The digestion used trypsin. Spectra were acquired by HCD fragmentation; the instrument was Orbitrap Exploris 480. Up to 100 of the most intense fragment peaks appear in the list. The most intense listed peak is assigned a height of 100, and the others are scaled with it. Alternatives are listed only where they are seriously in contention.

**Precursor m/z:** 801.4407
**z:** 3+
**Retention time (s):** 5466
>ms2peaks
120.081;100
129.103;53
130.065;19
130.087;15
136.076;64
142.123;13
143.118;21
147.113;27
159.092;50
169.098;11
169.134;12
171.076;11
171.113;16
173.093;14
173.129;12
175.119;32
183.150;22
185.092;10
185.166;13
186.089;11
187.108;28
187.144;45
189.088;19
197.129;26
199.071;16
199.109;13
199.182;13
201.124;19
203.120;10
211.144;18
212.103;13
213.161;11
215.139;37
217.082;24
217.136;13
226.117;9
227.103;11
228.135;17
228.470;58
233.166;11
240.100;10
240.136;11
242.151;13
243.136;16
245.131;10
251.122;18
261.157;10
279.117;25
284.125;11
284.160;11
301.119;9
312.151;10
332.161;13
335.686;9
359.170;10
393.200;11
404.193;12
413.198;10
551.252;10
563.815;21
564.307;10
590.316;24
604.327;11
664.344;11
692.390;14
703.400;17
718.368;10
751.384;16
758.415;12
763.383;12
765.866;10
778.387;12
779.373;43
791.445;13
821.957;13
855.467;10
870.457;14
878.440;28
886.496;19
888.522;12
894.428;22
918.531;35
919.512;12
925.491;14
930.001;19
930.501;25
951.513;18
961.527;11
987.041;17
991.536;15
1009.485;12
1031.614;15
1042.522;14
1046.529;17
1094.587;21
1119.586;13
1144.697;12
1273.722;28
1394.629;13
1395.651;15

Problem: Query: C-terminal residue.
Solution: That is lysine (K).

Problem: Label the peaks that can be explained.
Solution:
m/z 147.113: y1 +K
m/z 590.316: y5
m/z 703.400: y6 +L
m/z 918.531: y8 +SK
m/z 1031.614: y9 +L
m/z 1144.697: y10 +L
m/z 1273.722: y11 +E
m/z 886.496: y16^2
m/z 930.001: y17^2 +S
m/z 1094.587: y20^2 +SEL
m/z 215.139: b2 +IT
m/z 129.103: y1-H2O
m/z 130.087: y1-NH3
m/z 197.129: b2-H2O
m/z 284.160: b3-H2O
m/z 413.198: b4-H2O
m/z 1119.586: b21-H2O^2
m/z 187.144: a2
m/z 930.501: y17^2 M+1

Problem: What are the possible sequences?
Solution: {"ITSELSEANALELLSKLNDTIK": "99%"}

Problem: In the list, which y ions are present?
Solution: y1, y5, y6, y8, y9, y10, y11, y16, y17 and y20.

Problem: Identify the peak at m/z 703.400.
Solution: The ion y6 gives the peak at m/z 703.400; it corresponds to the last 6 residues (LNDTIK), charge 1+.

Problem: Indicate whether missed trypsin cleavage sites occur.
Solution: Uncut after K16; total 1.

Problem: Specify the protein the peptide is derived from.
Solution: Telomere-associated protein RIF1 (RIF1, Q5UIP0), residues 88 to 109.